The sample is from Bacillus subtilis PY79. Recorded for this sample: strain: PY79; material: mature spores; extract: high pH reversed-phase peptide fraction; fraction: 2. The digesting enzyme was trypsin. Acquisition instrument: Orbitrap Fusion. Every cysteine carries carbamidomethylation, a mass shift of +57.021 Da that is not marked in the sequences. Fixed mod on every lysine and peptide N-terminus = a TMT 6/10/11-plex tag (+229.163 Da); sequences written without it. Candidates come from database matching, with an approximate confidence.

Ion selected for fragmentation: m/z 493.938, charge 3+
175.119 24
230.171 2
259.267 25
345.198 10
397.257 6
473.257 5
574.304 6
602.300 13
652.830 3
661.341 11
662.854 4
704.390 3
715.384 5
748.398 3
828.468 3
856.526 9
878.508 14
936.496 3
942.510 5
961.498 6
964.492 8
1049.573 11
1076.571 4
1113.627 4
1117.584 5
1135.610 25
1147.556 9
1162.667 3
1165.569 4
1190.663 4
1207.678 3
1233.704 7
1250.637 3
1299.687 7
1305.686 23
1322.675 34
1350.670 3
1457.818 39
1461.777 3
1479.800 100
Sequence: DQELLNILDR, carrying a sodium ion in place of a proton (+21.982 Da) at an undetermined site
Confidence: fairly confident, 90%
From protein: Spore coat protein F-like protein YhcQ (yhcQ, P54601)
Matched peaks:
| m/z | ion |
|---|---|
| 1479.800 | precursor |
| 1135.610 | y9 |
| 175.119 | y1 |
| 1305.686 | b9 |
| 878.508 | y7 |
| 602.300 | b3 |
| 345.198 | b1 |
| 574.304 | a3 |
| 942.510 | b6 |
| 473.257 | b2 |
| 715.384 | b4 |
| 828.468 | b5 |
| 748.398 | y6-NH3 |
| 230.171 | whole tag |